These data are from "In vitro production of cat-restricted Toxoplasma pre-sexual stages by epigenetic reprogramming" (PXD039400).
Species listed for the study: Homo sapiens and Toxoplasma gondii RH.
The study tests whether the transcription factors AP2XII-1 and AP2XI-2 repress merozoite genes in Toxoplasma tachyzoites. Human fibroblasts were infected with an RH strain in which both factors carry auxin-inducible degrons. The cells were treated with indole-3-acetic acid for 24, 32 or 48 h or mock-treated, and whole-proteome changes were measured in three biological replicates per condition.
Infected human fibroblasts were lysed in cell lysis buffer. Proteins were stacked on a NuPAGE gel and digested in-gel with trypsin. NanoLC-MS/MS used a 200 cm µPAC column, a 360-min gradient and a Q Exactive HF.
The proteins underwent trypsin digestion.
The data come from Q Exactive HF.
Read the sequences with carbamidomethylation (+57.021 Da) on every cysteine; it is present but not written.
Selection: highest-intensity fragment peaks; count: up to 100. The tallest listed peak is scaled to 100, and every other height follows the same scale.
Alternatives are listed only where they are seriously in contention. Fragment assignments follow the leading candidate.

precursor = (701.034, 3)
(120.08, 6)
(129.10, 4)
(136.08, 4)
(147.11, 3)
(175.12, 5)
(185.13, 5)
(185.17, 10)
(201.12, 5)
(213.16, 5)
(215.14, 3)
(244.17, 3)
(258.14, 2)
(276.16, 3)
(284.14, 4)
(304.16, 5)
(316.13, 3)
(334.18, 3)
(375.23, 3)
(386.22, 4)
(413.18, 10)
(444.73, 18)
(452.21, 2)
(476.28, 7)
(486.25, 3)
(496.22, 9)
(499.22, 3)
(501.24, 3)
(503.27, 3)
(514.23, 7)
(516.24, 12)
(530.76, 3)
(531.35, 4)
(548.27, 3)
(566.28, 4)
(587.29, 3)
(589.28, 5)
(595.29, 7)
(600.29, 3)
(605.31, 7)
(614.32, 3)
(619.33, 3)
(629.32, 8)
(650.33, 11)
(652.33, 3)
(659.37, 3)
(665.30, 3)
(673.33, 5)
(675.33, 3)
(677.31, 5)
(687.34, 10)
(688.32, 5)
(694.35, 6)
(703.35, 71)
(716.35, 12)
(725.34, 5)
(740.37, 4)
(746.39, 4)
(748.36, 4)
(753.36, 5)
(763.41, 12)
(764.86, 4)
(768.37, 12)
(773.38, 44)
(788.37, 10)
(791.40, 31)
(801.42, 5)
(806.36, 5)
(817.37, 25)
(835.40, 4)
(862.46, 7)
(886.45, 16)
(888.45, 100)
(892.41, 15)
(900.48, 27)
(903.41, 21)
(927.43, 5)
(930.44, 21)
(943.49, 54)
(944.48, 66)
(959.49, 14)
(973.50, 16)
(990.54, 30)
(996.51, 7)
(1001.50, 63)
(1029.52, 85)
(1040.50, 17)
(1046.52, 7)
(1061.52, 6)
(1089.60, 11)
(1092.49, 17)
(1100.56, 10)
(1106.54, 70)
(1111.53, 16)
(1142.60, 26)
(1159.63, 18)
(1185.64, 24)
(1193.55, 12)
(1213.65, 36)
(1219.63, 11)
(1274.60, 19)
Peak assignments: y7 = 888.45; b9 = 1029.52; y6-18 = 773.38; b11 = 1213.65; y6 = 791.40; b8 = 900.48; b10 = 1142.60; a11 = 1185.64; y7^2 = 444.73; y8 = 959.49; a2 = 185.17; PWE internal = 413.18; y4 = 476.28; PWET internal = 514.23; y5 = 605.31; b2 = 213.16; y1-18 = 129.10; y2 = 276.16; y1 = 147.11; y3 = 375.23; y2-18 = 258.14
Call: LVLTSRDDELAPWETVEK 99%
Elemental formula: C93H149N23O32; Calculated mass: 2100.0739 Da; Share of listed intensity explained: 34%; Order not fixed by the main ion series: L1-V2, L3-D8